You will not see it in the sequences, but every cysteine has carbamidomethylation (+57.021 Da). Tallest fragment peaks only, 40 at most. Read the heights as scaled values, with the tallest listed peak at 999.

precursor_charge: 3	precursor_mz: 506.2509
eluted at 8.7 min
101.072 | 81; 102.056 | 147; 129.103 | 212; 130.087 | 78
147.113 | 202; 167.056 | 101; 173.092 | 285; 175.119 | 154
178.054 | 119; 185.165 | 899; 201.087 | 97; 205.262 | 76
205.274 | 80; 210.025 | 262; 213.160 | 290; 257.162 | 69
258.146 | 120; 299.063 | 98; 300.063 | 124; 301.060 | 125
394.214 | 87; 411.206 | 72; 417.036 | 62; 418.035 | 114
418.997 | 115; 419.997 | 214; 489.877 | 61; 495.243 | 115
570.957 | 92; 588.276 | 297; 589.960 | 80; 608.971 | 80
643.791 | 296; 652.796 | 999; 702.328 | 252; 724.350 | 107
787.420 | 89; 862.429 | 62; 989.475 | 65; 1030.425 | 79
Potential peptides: {"LVEGESDNRNQQK": 0.99}
Share of listed intensity explained: 62%
Protein match: Metastasis-associated protein MTA2 (MTA2, O94776)
Location: 161-173
Neutral mass: 1515.731 Da
Order not shown by the fragments: G4-E5, S6-D7, N8-Q12
Peak annotations:
101.072 | 81 = Imm-Q; 102.056 | 147 = Imm-E; 129.103 | 212 = y1-H2O; 130.087 | 78 = y1-NH3
147.113 | 202 = y1; 167.056 | 101 = unknown; 173.092 | 285 = unknown; 175.119 | 154 = unknown
178.054 | 119 = unknown; 185.165 | 899 = a2; 201.087 | 97 = unknown; 205.262 | 76 = unknown
205.274 | 80 = unknown; 210.025 | 262 = unknown; 213.160 | 290 = b2; 257.162 | 69 = y2-H2O
258.146 | 120 = y2-NH3; 299.063 | 98 = unknown; 300.063 | 124 = unknown; 301.060 | 125 = unknown
394.214 | 87 = y6^2+; 411.206 | 72 = unknown; 417.036 | 62 = unknown; 418.035 | 114 = unknown
418.997 | 115 = unknown; 419.997 | 214 = unknown; 489.877 | 61 = unknown; 495.243 | 115 = y8^2+
570.957 | 92 = unknown; 588.276 | 297 = y10^2+; 589.960 | 80 = unknown; 608.971 | 80 = unknown
643.791 | 296 = y11-H2O^2+; 652.796 | 999 = y11^2+; 702.328 | 252 = y12^2+; 724.350 | 107 = unknown
787.420 | 89 = y6; 862.429 | 62 = unknown; 989.475 | 65 = y8; 1030.425 | 79 = unknown

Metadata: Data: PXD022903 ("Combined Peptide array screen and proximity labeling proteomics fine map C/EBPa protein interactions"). The sample material stems from Homo sapiens. Conditions of this sample: strain: NB4; material: cells; genotype: BirA* ligase only (control); extract: neutravidin pulldown of biotinylated proteins; method: BioID, label-free DDA, Q Exactive HF-X. The enzyme used for digestion was trypsin. MS/MS fragmentation: HCD.